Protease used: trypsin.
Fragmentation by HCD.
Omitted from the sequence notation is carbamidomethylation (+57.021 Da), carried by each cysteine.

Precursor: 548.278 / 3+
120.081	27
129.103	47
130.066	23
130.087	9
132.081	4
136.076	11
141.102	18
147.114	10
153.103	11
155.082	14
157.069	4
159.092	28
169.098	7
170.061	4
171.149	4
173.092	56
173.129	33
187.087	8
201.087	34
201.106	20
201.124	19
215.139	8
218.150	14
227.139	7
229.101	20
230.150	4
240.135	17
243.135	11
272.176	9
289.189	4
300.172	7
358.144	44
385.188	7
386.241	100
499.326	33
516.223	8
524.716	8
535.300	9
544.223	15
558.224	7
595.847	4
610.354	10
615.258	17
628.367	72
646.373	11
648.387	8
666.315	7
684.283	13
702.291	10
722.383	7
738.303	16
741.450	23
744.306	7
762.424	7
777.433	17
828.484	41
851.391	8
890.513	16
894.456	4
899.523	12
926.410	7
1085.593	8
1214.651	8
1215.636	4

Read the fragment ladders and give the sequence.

Converting the precursor at m/z 548.278 (3+) to neutral mass gives 1641.812 Da.

Start at 19.018 (water plus a proton) and follow the y series from the C-terminus:
y1 147.114: +128.096 = K
y2 218.150: +71.036 = A
y3 289.189: +71.039 = A
y4 386.241: +97.052 = P
y5 499.326: +113.085 = L/I
y6 628.367: +129.041 = E
y7 741.450: +113.083 = L/I
y8 828.484: +87.034 = S
y9 899.523: +71.039 = A
y10 1085.593: +186.070 = W
y11 1214.651: +129.058 = possibly E
Last y -> MH+ (whole peptide): 428.17 = a stretch that the mass alone does not identify

b ions in order from the N-terminus, measured from a proton (1.007):
b2 201.087: +200.080 = a gap that may be A + E (this step gives no order)
b 558.224: +357.137 = a stretch that the mass alone does not identify
b 744.306: +186.082 = W

The complement of y 1214.651 lies 228.09 from b 201.087: a gap that may be M + P, or N + N (this step gives no order)

These singly charged ions give only part of the sequence: [200.080][228.09][129.058]WASLELPAAK. L is written for L/I.

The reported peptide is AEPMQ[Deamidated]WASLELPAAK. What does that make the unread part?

Gap 200.080 -> AE (200.080)
Gap 228.09 -> PM (228.093)
Gap 129.058 -> Q[Deamidated] (129.043)
Its calculated mass is 1641.807 Da, and the precursor gives 1641.812.

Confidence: 99%
Peak assignments: y1 = 147.114 | y2 = 218.150 | y3 = 289.189 | y4 = 386.241 | y5 = 499.326 | y6 = 628.367 | y7 = 741.450 | y8 = 828.484 | y9 = 899.523 | y10 = 1085.593 | y11 = 1214.651 | b2 = 201.087 | b5 = 558.224 | b6 = 744.306 | y1-H2O = 129.103 | y1-NH3 = 130.087 | y2-NH3 = 201.124 | y6-H2O = 610.354 | a2 = 173.092 | PA-CO internal = 141.102 | PA internal = 169.098 | PM-CO internal = 201.106 | LE-CO internal = 215.139 | PM internal = 229.101 | PAA internal = 240.135 | LE internal = 243.135 | EPM internal = 358.144 | PMQ[Deamidated]W internal = 544.223 | PMQ[Deamidated]WA internal = 615.258 | PMQ[Deamidated]WAS internal = 702.291 | immonium W = 159.092